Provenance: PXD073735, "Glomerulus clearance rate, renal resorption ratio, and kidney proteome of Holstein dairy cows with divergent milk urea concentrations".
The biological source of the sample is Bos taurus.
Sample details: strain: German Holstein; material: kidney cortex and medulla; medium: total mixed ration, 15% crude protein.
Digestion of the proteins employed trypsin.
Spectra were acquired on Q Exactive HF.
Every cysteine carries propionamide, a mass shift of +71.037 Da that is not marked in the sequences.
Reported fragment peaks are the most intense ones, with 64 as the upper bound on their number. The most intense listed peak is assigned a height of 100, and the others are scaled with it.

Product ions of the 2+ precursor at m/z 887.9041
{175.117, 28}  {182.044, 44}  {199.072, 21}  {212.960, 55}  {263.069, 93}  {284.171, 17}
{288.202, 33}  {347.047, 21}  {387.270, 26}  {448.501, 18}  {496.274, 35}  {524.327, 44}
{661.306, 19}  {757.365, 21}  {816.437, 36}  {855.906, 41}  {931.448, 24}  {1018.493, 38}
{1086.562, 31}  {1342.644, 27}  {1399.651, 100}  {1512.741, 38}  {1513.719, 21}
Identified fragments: {"175.117": "y1", "288.202": "y2", "387.270": "y3", "524.327": "y4", "816.437": "y6", "931.448": "y7", "1018.493": "y8", "1342.644": "y12", "1399.651": "y13", "1512.741": "y14", "263.069": "b2", "199.072": "b2-CH4SO", "855.906": "precursor-CH4SO 2+"}
Peptide call: DM(+15.99)LGGN(-17.03)GISDEYHVIR, 0.70